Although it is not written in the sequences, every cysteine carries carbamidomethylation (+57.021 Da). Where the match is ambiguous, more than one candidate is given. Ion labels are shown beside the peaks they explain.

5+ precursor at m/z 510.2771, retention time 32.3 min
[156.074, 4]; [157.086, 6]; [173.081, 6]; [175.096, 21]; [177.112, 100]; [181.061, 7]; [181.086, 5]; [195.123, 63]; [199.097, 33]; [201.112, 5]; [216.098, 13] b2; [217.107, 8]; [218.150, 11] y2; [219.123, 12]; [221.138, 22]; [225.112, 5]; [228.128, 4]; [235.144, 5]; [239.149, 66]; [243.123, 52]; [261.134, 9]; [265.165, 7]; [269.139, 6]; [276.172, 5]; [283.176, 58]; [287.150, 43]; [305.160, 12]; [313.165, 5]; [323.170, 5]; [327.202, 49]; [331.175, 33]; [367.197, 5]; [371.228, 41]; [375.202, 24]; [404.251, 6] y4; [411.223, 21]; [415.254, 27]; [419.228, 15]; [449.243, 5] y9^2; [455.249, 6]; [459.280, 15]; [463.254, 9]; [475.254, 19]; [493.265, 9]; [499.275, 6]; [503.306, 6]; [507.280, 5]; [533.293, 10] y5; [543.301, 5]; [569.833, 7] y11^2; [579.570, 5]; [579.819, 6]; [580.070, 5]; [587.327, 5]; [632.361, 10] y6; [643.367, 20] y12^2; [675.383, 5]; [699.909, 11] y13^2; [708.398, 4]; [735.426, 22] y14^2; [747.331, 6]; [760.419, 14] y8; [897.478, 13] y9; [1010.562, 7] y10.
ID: SQQSAGKEYVAIFKLHGAVESVAK
Certainty: highly likely, 90%
Mass error: -0.1 ppm
Bonds covered: 12 of 23
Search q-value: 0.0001
Order taken from the database: S1-Q2, Q3-V10, G17-A18, S21-V22, A23-K24

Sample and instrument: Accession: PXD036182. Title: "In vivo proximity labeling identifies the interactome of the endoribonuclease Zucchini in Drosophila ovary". The sample was obtained from Drosophila melanogaster. Experimental condition: material: ovary; genotype: transgenic Zucchini-TurboID; treatment: bait: Zucchini-TurboID; extract: streptavidin-enriched biotinylated peptides. The digest was prepared with trypsin. Fragmentation was carried out by HCD, with Orbitrap Eclipse as the instrument.